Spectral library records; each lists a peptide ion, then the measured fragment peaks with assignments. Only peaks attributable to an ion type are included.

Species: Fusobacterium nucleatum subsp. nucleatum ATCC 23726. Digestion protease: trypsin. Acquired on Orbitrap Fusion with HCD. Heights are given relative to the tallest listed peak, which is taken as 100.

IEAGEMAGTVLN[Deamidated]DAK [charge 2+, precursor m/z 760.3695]
- 1277.606 | 16 <y13>
- 1206.568 | 13 <y12>
- 1149.545 | 5 <y11>
- 1020.505 | 31 <y10>
- 889.464 | 41 <y9>
- 871.456 | 6 <y9-18>
- 818.427 | 44 <y8>
- 800.418 | 6 <y8-18>
- 660.358 | 18 <y6>
- 561.289 | 57 <y5>
- 543.278 | 10 <y5-18>
- 448.205 | 81 <y4>
- 430.194 | 7 <y4-18>
- 389.150 | 11 <internal AGEM>
- 387.152 | 10 <internal EAGE>
- 361.155 | 7 <internal MAGT>
- 344.146 | 10 <internal LN[Deamidated]D>
- 333.178 | 46 <y3>
- 329.183 | 7 <internal AGTV>
- 318.113 | 14 <internal GEM>
- 314.172 | 13 <b3>
- 302.100 | 5 <internal N[Deamidated]DA>
- 261.091 | 7 <internal EM>
- 258.145 | 8 <internal GTV>
- 258.109 | 40 <internal EAG>
- 243.134 | 100 <b2>
- 240.135 | 10 <internal GTV-18>
- 230.114 | 7 <internal AGT>
- 229.119 | 7 <internal LN[Deamidated]>
- 218.150 | 50 <y2>
- 215.139 | 90 <a2>
- 213.160 | 8 <internal VL>
- 212.103 | 8 <internal AGT-18>
- 201.124 | 8 <y2-17>
- 200.140 | 7 <y2-18>
- 187.072 | 28 <internal GE>
- 185.165 | 16 <internal VL-28>
- 159.077 | 5 <internal GT>
- 147.113 | 26 <y1>
- 130.086 | 10 <y1-17>
- 129.102 | 29 <y1-18>
- 129.066 | 8 <internal AG>
Assignment confidence: 99%

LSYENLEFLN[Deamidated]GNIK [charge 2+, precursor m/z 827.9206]
- 1162.610 | 11 <y10>
- 1048.569 | 12 <y9>
- 935.489 | 31 <y8>
- 917.474 | 8 <y8-18>
- 806.442 | 33 <y7>
- 659.374 | 28 <y6>
- 590.249 | 7 <b5-17>
- 546.289 | 74 <y5>
- 529.263 | 8 <y5-17>
- 431.262 | 44 <y4>
- 407.157 | 17 <internal YEN>
- 400.184 | 14 <internal LN[Deamidated]GN>
- 380.146 | 7 <internal SYE>
- 374.240 | 9 <y3>
- 357.178 | 22 <internal ENL>
- 346.177 | 16 <b3-18>
- 339.167 | 8 <internal ENL-18>
- 293.114 | 20 <internal YE>
- 287.099 | 20 <internal N[Deamidated]GN>
- 286.140 | 10 <internal LN[Deamidated]G>
- 265.119 | 14 <internal YE-28>
- 260.197 | 13 <y2>
- 251.103 | 12 <internal SY>
- 244.093 | 21 <internal EN>
- 242.187 | 9 <y2-18>
- 233.095 | 11 <internal SY-18>
- 229.119 | 9 <internal LN[Deamidated]>
- 228.135 | 14 <internal NL>
- 223.108 | 24 <internal SY-28>
- 216.098 | 8 <internal EN-28>
- 201.124 | 31 <b2>
- 200.140 | 12 <internal NL-28>
- 183.113 | 17 <b2-18>
- 173.129 | 31 <a2>
- 147.113 | 22 <y1>
- 136.076 | 100 <imm(Y)>
Assignment confidence: 98%

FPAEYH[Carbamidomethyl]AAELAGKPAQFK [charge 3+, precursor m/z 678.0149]
- 1230.684 | 14 <y12>
- 1159.649 | 10 <y11>
- 1088.608 | 8 <y10>
- 1073.470 | 8 <b9>
- 959.569 | 9 <y9>
- 942.985 | 8 <y17^2+>
- 894.459 | 20 <y16^2+>
- 846.485 | 24 <y8>
- 775.447 | 25 <y7>
- 726.322 | 12 <internal PAEYH[Carbamidomethyl]A>
- 712.887 | 14 <y13^2+>
- 655.286 | 10 <internal PAEYH[Carbamidomethyl]>
- 628.993 | 11 <y17^3+>
- 590.331 | 100 <y5>
- 558.232 | 16 <internal AEYH[Carbamidomethyl]>
- 493.278 | 8 <y4>
- 444.225 | 12 <internal PAQF>
- 405.214 | 8 <y3-17>
- 401.680 | 10 <b6^2+>
- 358.151 | 8 <internal YH[Carbamidomethyl]>
- 298.140 | 11 <internal PAE>
- 297.156 | 37 <internal PAQ>
- 294.182 | 15 <y2>
- 245.129 | 15 <b2>
- 242.150 | 9 <internal LAG>
- 217.134 | 21 <a2>
- 186.124 | 22 <internal GK>
- 169.097 | 18 <internal PA>
Assignment confidence: 90%